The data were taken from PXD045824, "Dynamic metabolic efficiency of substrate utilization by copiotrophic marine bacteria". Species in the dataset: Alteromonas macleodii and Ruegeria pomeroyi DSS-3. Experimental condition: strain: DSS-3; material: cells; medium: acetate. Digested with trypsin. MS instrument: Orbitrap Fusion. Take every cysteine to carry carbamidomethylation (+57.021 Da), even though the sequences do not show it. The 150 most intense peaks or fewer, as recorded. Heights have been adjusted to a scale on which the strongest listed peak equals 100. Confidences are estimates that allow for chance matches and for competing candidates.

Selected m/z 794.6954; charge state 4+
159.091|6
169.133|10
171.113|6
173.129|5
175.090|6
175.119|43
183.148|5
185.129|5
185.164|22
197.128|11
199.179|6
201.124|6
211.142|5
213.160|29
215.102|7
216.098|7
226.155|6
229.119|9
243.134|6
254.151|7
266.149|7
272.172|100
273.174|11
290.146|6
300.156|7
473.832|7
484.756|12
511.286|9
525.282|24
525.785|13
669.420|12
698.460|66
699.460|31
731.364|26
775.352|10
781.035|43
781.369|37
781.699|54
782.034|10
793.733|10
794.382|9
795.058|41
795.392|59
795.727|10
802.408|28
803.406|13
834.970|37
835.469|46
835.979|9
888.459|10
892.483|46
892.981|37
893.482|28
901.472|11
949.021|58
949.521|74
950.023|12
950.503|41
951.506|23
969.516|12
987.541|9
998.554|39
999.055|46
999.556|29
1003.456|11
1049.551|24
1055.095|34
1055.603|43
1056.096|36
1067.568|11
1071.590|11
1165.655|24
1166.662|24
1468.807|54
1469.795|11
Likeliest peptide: LPASALDAAGTVLVLDSEDRLEQLPVTLIR - 0.90
Elemental formula: C140H239N37O46 | Organism: Ruegeria pomeroyi
What each peak is:
175.119,y_1
183.148,a_2
211.142,b_2
300.156,ALD internal
669.420,y_11 2+
698.460,y_6
699.460,y_6 isotope
834.970,y_14 2+
835.469,y_14 2+ isotope
892.483,y_15 2+
892.981,y_15 2+ isotope
893.482,y_15 2+ 2nd isotope
949.021,y_16 2+
949.521,y_16 2+ isotope
950.023,y_16 2+ 2nd isotope
950.503,b_11-H2O
951.506,b_11-H2O isotope
998.554,y_17 2+
999.055,y_17 2+ isotope
999.556,y_17 2+ 2nd isotope
1049.551,b_12-H2O
1055.095,y_18 2+
1055.603,y_18 2+ isotope
1056.096,y_18 2+ 2nd isotope
1067.568,b_12